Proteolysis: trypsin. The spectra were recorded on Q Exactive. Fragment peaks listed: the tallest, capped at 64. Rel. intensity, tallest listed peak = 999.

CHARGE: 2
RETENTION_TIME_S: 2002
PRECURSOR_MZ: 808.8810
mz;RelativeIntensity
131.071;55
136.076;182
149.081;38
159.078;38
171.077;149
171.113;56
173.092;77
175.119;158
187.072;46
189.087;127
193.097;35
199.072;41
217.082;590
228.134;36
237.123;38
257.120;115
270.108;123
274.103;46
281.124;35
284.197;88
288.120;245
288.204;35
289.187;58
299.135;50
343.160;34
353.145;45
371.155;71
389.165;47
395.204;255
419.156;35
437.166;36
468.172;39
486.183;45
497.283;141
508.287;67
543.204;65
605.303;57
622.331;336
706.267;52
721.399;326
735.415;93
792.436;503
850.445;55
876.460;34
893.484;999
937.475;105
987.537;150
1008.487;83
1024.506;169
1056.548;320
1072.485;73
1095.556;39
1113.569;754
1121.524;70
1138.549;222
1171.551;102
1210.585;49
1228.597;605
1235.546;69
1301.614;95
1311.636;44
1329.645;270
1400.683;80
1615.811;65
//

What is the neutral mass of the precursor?
Applying (m/z − 1.00728) × 2 yields 1615.747 Da.

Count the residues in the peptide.
A total of 15 residues.

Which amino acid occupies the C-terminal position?
Arginine [R].

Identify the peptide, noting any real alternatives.
TDATDGYTAVQVGYR
Reliability: 0.99

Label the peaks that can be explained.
{"y1": 175.119, "y3": 395.204, "y5": 622.331, "y6": 721.399, "y7": 792.436, "y8": 893.484, "y9": 1056.548, "y10": 1113.569, "y11": 1228.597, "y12": 1329.645, "y13": 1400.683, "b2": 217.082, "b3": 288.120, "b4": 389.165, "y5-NH3": 605.303, "y8-NH3": 876.460, "y10-H2O": 1095.556, "y11-H2O": 1210.585, "y12-H2O": 1311.636, "b2-H2O": 199.072, "b3-H2O": 270.108, "b4-H2O": 371.155, "b5-H2O": 486.183, "b6-H2O": 543.204, "b7-H2O": 706.267, "a2": 189.087, "int DA-CO": 159.078, "int AT": 173.092, "int DA": 187.072, "int VQ": 228.134, "int TDG": 274.103, "int TDGY": 437.166, "immonium Y": 136.076}
Likely interfering peptide: VALVYGQM(+15.99)NEPPGAR/2 at m/z 809.41, with b2 171.113, b3 284.197, y5 497.283, y10 1072.485, b10 1121.524, y11 1235.546